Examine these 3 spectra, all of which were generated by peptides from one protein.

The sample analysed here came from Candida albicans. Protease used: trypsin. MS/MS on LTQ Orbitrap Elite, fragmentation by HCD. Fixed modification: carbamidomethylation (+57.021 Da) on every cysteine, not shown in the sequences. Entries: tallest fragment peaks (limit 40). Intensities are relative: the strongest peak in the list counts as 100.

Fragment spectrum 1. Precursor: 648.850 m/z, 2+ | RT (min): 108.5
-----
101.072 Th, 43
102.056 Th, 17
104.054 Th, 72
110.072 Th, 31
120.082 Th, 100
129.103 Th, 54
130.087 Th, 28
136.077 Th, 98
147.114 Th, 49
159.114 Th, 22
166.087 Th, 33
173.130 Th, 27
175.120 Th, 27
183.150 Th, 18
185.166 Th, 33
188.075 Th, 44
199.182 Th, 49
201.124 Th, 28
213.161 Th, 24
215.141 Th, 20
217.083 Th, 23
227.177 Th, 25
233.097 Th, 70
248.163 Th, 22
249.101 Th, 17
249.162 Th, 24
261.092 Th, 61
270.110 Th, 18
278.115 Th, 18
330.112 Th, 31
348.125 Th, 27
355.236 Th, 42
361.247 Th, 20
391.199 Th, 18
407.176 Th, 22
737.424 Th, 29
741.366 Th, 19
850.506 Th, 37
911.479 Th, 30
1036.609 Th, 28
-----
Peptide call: MESVLYNVLTK [0.99]
Assigned peaks:
| m/z | ion |
|---|---|
| 102.056 | imm(E) |
| 104.054 | imm(M) |
| 129.103 | y1-H2O |
| 130.087 | y1-NH3 |
| 136.077 | imm(Y) |
| 147.114 | y1 |
| 185.166 | internal VL-CO |
| 213.161 | internal VL |
| 215.141 | internal LT |
| 217.083 | internal ES |
| 233.097 | a2 |
| 248.163 | y2 |
| 261.092 | b2 |
| 278.115 | internal YN |
| 330.112 | b3-H2O |
| 348.125 | b3 |
| 361.247 | y3 |
| 391.199 | internal LYN |
| 737.424 | y6 |
| 850.506 | y7 |
| 1036.609 | y9 |

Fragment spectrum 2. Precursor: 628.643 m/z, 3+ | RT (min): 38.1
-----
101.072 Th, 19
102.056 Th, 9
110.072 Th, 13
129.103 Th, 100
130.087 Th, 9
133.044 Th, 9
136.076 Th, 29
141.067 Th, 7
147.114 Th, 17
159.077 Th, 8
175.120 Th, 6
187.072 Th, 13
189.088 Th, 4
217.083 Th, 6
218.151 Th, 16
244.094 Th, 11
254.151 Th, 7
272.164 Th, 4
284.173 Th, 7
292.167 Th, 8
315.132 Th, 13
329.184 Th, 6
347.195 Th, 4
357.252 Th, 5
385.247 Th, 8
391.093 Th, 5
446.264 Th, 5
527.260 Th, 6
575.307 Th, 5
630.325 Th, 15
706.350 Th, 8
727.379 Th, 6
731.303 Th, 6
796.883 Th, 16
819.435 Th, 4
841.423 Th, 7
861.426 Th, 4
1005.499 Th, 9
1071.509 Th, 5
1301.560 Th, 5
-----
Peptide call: YKSENEKGEIMEVEAK [0.99]
Assigned peaks:
| m/z | ion |
|---|---|
| 102.056 | imm(E) |
| 129.103 | y1-H2O |
| 130.087 | y1-NH3 |
| 136.076 | imm(Y) |
| 147.114 | y1 |
| 218.151 | y2 |
| 292.167 | b2 |
| 329.184 | y3-H2O |
| 347.195 | y3 |
| 446.264 | y4 |
| 575.307 | y5 |
| 706.350 | y6 |
| 796.883 | y14(2+) |
| 819.435 | y7 |
| 1005.499 | y9 |

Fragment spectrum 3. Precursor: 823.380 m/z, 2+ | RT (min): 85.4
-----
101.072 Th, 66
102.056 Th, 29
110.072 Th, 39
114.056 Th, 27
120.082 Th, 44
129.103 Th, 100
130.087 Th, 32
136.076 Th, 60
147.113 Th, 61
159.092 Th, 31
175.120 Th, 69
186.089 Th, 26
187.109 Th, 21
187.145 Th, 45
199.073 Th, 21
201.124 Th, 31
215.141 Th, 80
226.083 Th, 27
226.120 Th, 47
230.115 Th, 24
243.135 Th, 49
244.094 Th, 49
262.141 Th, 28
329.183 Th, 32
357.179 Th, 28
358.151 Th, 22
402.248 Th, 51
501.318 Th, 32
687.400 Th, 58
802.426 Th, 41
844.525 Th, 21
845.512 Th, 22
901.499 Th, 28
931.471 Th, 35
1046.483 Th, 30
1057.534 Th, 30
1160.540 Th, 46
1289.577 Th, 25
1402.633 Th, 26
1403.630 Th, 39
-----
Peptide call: LENENDEDWVNLR [0.99]
Assigned peaks:
| m/z | ion |
|---|---|
| 102.056 | imm(E) |
| 159.092 | imm(W) |
| 175.120 | y1 |
| 215.141 | a2 |
| 226.083 | internal EN-H2O |
| 243.135 | b2 |
| 244.094 | internal EN |
| 329.183 | a3 |
| 357.179 | b3 |
| 402.248 | y3 |
| 501.318 | y4 |
| 687.400 | y5 |
| 802.426 | y6 |
| 931.471 | y7 |
| 1160.540 | y9 |
| 1289.577 | y10 |
| 1403.630 | y11 |

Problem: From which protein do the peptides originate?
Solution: Sec1p (SEC1, Q5AH58).

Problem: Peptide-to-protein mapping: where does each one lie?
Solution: MESVLYNVLTK (40-50), YKSENEKGEIMEVEAK (284-299), LENENDEDWVNLR (300-312).

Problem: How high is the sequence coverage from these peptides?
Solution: They account for 40 of the protein's 779 residues (5%).